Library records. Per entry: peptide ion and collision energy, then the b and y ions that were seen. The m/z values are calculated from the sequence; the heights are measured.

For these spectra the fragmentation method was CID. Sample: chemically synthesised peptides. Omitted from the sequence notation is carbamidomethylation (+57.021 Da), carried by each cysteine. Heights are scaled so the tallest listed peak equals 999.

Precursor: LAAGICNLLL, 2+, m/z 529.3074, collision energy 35
185.128 25 b2
245.186 251 y2
256.166 30 b3
313.187 28 b4
358.270 38 y3
426.271 654 b5
472.313 478 y4
586.302 120 b6
632.344 789 y5
700.345 24 b7
745.428 22 y6
802.449 57 y7
813.429 830 b8
873.486 20 y8
926.513 999 b9
944.523 30 y9

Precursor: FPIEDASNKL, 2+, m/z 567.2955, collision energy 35
245.128 141 b2
260.197 42 y2
324.172 2 y6²⁺
358.213 109 b3
374.240 32 y3
388.693 5 y7²⁺
445.235 79 y8²⁺
461.272 67 y4
487.255 135 b4
493.761 999 y9²⁺
501.748 108 b9²⁺
532.309 247 y5
602.282 220 b5
647.336 226 y6
673.319 150 b6
760.351 116 b7
776.378 363 y7
874.394 123 b8
889.463 431 y8
986.515 94 y9
1002.489 84 b9

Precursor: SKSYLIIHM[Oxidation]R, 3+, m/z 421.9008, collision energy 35
152.087 1 b3²⁺
175.119 37 y1
216.134 98 b2
230.110 55 y3²⁺
286.652 100 y4²⁺
290.160 10 b5²⁺
303.166 23 b3
322.154 56 y2
343.194 61 y5²⁺
346.703 29 b6²⁺
399.736 62 y6²⁺
403.245 239 b7²⁺
459.213 235 y3
466.230 22 b4
471.774 33 b8²⁺
481.268 115 y7²⁺
524.784 999 y8²⁺
545.292 25 b9²⁺
572.297 188 y4
579.314 79 b5
588.832 15 y9²⁺
685.381 47 y5
692.398 115 b6
798.465 11 y6
805.482 14 b7
942.541 1 b8
961.529 1 y7
1048.561 1 y8

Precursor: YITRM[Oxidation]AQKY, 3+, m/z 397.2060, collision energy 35
182.081 16 y1
219.621 1 y3²⁺
255.140 1 y4²⁺
267.655 10 b4²⁺
277.155 85 b2
310.176 5 y2
328.657 4 y5²⁺
341.173 4 b5²⁺
378.202 5 b3
406.708 12 y6²⁺
438.235 4 y3
440.721 2 b7²⁺
457.232 999 y7²⁺
504.768 26 b8²⁺
509.272 5 y4
513.774 105 y8²⁺
534.303 2 b4
656.307 4 y5
681.339 1 b5
752.376 1 b6
812.408 1 y6
880.435 3 b7
913.456 1 y7

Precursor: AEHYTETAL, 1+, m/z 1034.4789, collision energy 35
338.146 49 b3
501.209 152 b4
534.277 3 y5
602.257 155 b5
697.340 17 y6
731.299 328 b6
832.347 410 b7
834.399 202 y7
903.384 999 b8
963.442 1 y8

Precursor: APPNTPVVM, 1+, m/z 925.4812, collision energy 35
266.150 3 b3
348.195 14 y3
380.193 18 b4
445.248 170 y4
481.241 297 b5
546.296 57 y5
578.293 35 b6
660.339 74 y6
677.362 235 b7
757.391 296 y7
776.430 999 b8
854.444 256 y8